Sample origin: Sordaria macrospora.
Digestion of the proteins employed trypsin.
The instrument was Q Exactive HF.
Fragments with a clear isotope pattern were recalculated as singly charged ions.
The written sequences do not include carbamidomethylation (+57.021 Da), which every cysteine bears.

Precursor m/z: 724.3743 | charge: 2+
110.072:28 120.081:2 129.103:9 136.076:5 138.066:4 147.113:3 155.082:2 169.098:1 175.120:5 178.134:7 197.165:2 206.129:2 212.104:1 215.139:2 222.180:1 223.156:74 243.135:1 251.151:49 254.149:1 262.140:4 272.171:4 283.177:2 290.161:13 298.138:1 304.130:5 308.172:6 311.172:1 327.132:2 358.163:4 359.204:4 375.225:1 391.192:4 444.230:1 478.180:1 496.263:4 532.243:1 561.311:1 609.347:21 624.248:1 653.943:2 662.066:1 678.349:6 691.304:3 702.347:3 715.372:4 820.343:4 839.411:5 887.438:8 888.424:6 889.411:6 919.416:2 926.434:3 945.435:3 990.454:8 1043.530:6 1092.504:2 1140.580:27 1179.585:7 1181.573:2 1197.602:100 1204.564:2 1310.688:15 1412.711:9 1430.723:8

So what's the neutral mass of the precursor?
In daltons, 1446.734, from (m/z − 1.00728) × 2.

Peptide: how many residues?
Residues: 13.

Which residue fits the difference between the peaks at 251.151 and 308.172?
That is a gap of 57.021, so it matches glycine (G) (residue mass 57.021).

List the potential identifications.
- HIGPGVYDIHSPR (almost certain, 99%)

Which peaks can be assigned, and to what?
110.072: imm H | 136.076: imm Y | 155.082: internal GP | 175.120: y1 | 212.104: internal GPG | 223.156: a2 | 251.151: b2 | 254.149: internal PGV | 272.171: y2 | 290.161: b3-H2O | 308.172: b3 | 311.172: internal GPGV | 359.204: y3 | 496.263: y4 | 532.243: internal PGVYD | 561.311: b6 | 609.347: y5 | 715.372: precursor-H2O²⁺ | 839.411: b8 | 887.438: y7 | 1043.530: y9 | 1140.580: y10 | 1179.585: y11-H2O | 1197.602: y11 | 1310.688: y12

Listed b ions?
b2, b3, b6 and b8.

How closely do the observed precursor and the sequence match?
The computed m/z is 724.3757; the error is therefore -1.9 ppm.

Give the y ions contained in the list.
y1, y2, y3, y4, y5, y7, y9, y10, y11 and y12.